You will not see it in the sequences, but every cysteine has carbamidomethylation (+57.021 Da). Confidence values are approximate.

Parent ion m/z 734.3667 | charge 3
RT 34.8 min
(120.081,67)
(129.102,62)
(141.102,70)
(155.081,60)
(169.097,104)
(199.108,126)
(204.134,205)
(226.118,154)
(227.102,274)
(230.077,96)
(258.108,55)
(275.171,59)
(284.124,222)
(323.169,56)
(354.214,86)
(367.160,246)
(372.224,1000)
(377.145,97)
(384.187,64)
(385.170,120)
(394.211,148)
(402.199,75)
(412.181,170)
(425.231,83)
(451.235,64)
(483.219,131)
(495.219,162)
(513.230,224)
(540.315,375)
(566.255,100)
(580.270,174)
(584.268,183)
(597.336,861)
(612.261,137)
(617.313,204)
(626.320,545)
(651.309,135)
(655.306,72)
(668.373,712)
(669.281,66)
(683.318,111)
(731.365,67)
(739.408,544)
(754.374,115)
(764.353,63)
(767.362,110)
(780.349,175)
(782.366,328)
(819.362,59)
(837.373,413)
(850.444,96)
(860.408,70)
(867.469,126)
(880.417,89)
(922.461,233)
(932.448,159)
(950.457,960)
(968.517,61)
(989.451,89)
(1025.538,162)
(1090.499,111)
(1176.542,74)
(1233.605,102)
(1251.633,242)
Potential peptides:
1. PAPGAGEAEGLPEGTQAAGPAPAGK: high
PTMs: none
Theoretical neutral mass: 2200.0760 Da
Bond coverage: 18 of 24
Organism: Homo sapiens
Observed mass: 2200.078 Da
Order taken from the database: P1-A2, P3-G4, G6-E7, P12-E13, P20-A21, G24-K25
What each peak is:
| m/z | ion |
|---|---|
| 129.102 | y1-18 |
| 141.102 | a2 |
| 155.081 | int. PG |
| 169.097 | b2 |
| 199.108 | int. PE-28 |
| 204.134 | y2 |
| 226.118 | int. APG |
| 227.102 | int. PE |
| 258.108 | int. AGE |
| 275.171 | y3 |
| 284.124 | int. PEG |
| 323.169 | b4 |
| 354.214 | y4-18 |
| 372.224 | y4 |
| 385.170 | int. PEGT |
| 394.211 | b5 |
| 412.181 | int. PGAGE |
| 483.219 | int. PGAGEA |
| 513.230 | int. PEGTQ |
| 540.315 | y6 |
| 580.270 | b7 |
| 584.268 | int. PEGTQA |
| 597.336 | y7 |
| 617.313 | y14-18^2+ |
| 626.320 | y14^2+ |
| 651.309 | b8 |
| 668.373 | y8 |
| 739.408 | y9 |
| 780.349 | b9 |
| 819.362 | b10-18 |
| 837.373 | b10 |
| 850.444 | y10-17 |
| 867.469 | y10 |
| 922.461 | a11 |
| 932.448 | b11-18 |
| 950.457 | b11 |
| 968.517 | y11 |
| 1025.538 | y12 |
| 1176.542 | b13 |
| 1251.633 | y14 |

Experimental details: Biological source: Homo sapiens. The method of fragmentation was HCD.